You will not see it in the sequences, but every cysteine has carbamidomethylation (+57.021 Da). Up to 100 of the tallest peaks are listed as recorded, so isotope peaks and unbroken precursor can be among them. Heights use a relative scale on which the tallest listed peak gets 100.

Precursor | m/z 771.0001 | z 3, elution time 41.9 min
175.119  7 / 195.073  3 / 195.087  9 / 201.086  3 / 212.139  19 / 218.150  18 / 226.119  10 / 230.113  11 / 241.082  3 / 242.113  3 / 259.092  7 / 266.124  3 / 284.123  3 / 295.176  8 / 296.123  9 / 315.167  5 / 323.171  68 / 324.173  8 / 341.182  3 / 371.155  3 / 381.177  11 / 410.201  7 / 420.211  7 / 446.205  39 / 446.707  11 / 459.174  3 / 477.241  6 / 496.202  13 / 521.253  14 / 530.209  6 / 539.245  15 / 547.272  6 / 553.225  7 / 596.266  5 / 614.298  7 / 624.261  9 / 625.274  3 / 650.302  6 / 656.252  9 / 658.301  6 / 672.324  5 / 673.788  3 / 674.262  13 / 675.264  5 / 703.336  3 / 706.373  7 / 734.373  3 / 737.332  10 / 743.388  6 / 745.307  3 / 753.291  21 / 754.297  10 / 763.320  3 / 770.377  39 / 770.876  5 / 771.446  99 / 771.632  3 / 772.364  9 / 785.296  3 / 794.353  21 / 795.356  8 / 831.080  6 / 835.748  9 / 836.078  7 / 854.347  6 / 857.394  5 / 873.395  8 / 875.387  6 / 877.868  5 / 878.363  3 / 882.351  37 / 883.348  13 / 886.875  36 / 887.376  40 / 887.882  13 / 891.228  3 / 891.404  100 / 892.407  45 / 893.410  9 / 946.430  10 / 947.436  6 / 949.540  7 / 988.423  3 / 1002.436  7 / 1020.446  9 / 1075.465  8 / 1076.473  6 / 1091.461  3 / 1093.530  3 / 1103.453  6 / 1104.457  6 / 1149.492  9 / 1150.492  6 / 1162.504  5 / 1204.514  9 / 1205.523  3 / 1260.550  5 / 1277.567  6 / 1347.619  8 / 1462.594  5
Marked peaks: 201.086 (internal AE), 218.150 (y2+), 226.119 (internal PQ), 241.082 (internal EE-H2O), 242.113 (internal PGS), 259.092 (internal EE), 284.123 (internal PAD), 296.123 (b3-H2O+), 315.167 (y3-H2O+), 323.171 (internal PPQ), 324.173 (internal PPQ isotope), 371.155 (internal EPGS), 381.177 (internal PPAD), 410.201 (internal SPPQ), 420.211 (y4+), 446.205 (y9++), 446.707 (y9++ isotope), 496.202 (internal PPADD), 521.253 (y5+), 539.245 (b5+), 553.225 (internal PPADDG), 650.302 (y6+), 737.332 (y7+), 745.307 (y15-H2O++), 794.353 (y8+), 795.356 (y8+ isotope), 873.395 (y9-H2O+), 877.868 (y18-H2O++), 878.363 (y18-H2O++ isotope), 886.875 (y18++), 887.376 (y18++ isotope), 887.882 (y18++ 2nd isotope), 891.404 (y9+), 892.407 (y9+ isotope), 893.410 (y9+ 2nd isotope), 1002.436 (y10-H2O+), 1020.446 (y10+), 1091.461 (b11+), 1149.492 (y11+), 1150.492 (y11+ isotope), 1162.504 (b12+)
Candidate peptides:
1) ESPPQPPADDGAEEPGSETSDAK, high, 99%
Modified residues: none
Formula: C94H143N25O43
Error: +0.6 ppm
Intensity explained: 53%
Backbone bonds with an ion: 11 of 22
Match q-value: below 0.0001
Organism: Mus musculus
Observed mass: 2309.978 Da

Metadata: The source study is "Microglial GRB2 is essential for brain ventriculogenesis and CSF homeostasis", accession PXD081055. This sample is of Mus musculus origin. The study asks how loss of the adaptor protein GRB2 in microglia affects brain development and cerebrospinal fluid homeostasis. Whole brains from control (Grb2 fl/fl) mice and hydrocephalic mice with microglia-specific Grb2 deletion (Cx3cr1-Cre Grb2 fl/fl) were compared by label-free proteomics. Whole brain lysed in RIPA, reduced, alkylated, chloroform/methanol precipitated, LysC/trypsin digested, C18 desalted; nanoLC (nanoACQUITY C18, 180 min gradient) on Q Exactive Plus, data-dependent top-20 HCD, label-free quantification. Experimental condition: material: whole brain; genotype: wild type (Grb2 fl/fl control). Digestion: trypsin. Spectra were acquired by HCD fragmentation; the instrument was Q Exactive Plus.